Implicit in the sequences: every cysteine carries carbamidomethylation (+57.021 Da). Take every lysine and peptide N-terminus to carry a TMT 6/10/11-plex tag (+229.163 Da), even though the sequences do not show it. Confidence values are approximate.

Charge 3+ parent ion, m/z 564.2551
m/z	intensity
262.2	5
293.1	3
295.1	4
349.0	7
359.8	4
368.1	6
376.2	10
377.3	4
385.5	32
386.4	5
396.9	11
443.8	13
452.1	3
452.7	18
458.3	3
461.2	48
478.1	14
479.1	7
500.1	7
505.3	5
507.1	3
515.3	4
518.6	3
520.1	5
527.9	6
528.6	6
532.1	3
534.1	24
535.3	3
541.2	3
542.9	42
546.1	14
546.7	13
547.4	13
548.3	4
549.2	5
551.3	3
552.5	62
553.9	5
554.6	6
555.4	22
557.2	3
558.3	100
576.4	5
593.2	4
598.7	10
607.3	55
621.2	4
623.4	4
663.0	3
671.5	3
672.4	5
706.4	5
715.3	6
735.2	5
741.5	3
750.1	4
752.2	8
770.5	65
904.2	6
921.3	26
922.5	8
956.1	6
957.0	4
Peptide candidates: {"YNNNGEYEESSR": "99%"}
Elemental formula: C67[13C]4H104N19[15N]O28 | Precursor error: +0.1 ppm | Share of listed intensity explained: 55% | Backbone bonds with an ion: 9 of 11 | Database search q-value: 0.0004 | Residues whose order the peaks leave open: Y1-N2, S11-R12
Ions assigned: y(2) at 262.2, y(3) at 349.0, y(4) at 478.1, y(6) at 770.5, y(6)++ at 385.5, b(2) at 507.1, b(3) at 621.2, b(4) at 735.2, b(5)++ at 396.9, b(6) at 921.3, b(6)++ at 461.2, b(7)++ at 542.9, y(6)-H2O at 752.2, b(8)-H2O++ or b(8)-NH3++ at 598.7, y(5) or b(8)++ at 607.3, prec-H2O+++ at 558.3, b(6) isotope at 922.5

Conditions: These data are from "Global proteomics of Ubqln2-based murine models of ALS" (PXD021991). The study covers Homo sapiens and Mus musculus. The study asks how loss or mutation of the proteasome shuttle UBQLN2, linked to familial ALS/FTD, changes the proteome of mouse neural tissue. This dataset is one TMT10-plex of hippocampus from Ubqln2 knockout and wild-type littermate male mice. It was split into 12 high-pH reversed-phase fractions, each analysed by SPS-MS3. The sample: material: hippocampus; tmt channels: Ubqln2 knockout and wild type littermates mixed; method: TMT10-plex SPS-MS3, Orbitrap Fusion; fraction: 5. Digestion protease: trypsin. Fragmentation = CID. The fragment scans are low resolution (about ±0.5 m/z).